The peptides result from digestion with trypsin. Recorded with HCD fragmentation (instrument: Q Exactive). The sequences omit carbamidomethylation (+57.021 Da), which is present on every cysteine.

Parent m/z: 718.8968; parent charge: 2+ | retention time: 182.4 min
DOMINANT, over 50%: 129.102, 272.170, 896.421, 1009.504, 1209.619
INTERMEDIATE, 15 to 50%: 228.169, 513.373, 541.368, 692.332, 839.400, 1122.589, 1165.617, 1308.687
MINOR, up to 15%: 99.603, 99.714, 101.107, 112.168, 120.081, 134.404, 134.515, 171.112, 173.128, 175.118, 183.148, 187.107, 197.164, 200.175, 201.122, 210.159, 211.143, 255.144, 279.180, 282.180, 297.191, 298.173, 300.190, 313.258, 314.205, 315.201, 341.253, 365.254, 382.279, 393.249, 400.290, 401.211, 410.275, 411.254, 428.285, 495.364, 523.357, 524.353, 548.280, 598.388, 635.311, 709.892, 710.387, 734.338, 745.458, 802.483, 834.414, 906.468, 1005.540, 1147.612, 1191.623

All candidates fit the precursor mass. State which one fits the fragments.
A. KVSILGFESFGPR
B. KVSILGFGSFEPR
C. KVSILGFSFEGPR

B, i.e. KVSILGFGSFEPR.

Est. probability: 0.99
What each peak is: 101.107 [a(1)] | 120.081 [imm F] | 171.112 [int(LG)] | 173.128 [int(SI-28)] | 175.118 [y(1)] | 187.107 [int(VS)] | 200.175 [a(2)] | 201.122 [int(SI)] | 210.159 [b(2)-18] | 211.143 [b(2)-17] | 228.169 [b(2)] | 255.144 [y(2)-17] | 272.170 [y(2)] | 282.180 [int(VSI-18)] | 297.191 [b(3)-18] | 298.173 [b(3)-17] | 300.190 [int(VSI)] | 314.205 [int(SIL)] | 315.201 [b(3)] | 400.290 [a(4)] | 401.211 [y(3)] | 410.275 [b(4)-18] | 411.254 [b(4)-17] | 428.285 [b(4)] | 513.373 [a(5)] | 523.357 [b(5)-18] | 541.368 [b(5)] | 548.280 [y(4)] | 598.388 [b(6)] | 635.311 [y(5)] | 692.332 [y(6)] | 709.892 [p-18^2] | 710.387 [p-17^2] | 745.458 [b(7)] | 802.483 [b(8)] | 839.400 [y(7)] | 896.421 [y(8)] | 1009.504 [y(9)] | 1122.589 [y(10)] | 1147.612 [b(11)-18] | 1165.617 [b(11)] | 1209.619 [y(11)] | 1308.687 [y(12)]